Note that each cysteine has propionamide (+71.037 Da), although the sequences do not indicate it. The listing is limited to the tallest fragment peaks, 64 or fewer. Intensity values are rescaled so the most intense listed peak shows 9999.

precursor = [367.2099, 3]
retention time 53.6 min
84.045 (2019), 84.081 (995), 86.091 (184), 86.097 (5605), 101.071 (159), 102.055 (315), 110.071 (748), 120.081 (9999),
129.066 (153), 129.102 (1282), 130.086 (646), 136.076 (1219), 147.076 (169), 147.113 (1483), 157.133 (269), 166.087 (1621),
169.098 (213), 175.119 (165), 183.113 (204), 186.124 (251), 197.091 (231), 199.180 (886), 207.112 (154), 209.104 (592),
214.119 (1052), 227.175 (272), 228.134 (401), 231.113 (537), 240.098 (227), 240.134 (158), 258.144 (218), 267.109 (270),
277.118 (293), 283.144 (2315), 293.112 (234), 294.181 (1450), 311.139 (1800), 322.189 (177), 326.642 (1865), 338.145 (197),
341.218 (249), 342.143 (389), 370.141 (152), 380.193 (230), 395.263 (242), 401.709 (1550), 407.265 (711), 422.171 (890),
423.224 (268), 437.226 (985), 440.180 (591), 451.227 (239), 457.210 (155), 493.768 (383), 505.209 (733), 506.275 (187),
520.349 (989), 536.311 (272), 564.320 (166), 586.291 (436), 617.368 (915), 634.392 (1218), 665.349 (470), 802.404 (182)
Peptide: LLAHEIFEK, 0.99
Modified residues: none
Calculated mass: 1098.6073 Da
Bond coverage: 7 of 8
Protein: ATP-dependent RNA helicase SUPV3L1, mitochondrial (SUPV3L1, A0AAF6DLT1)
Protein's organism: Bos taurus
Order not fixed by the main ion series: F7-E8
Peak annotations: E-H2O immonium 84.05, K-NH3 immonium 84.08, L/I immonium 86.10, E immonium 102.06, H immonium 110.07, F immonium 120.08, y1-H2O 129.10, y1-NH3 130.09, y1 147.11, a2 199.18, int. AH 209.10, b2 227.18, y2-H2O 258.14, int. HE 267.11, int. FE 277.12, int. LAH 322.19, int. AHE 338.15, int. HEI 380.19, y6++ 401.71, y3 423.22, y7++ 437.23, int. LAHE 451.23, y8++ 493.77, y4 536.31, b5 564.32, y5 665.35, y6 802.40

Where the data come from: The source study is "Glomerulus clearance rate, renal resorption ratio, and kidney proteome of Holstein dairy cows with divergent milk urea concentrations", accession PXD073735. Biological source: Bos taurus. The sample: strain: German Holstein; material: kidney cortex and medulla; medium: total mixed ration, 15% crude protein. Proteins were proteolysed with trypsin. Spectrometer: Q Exactive HF.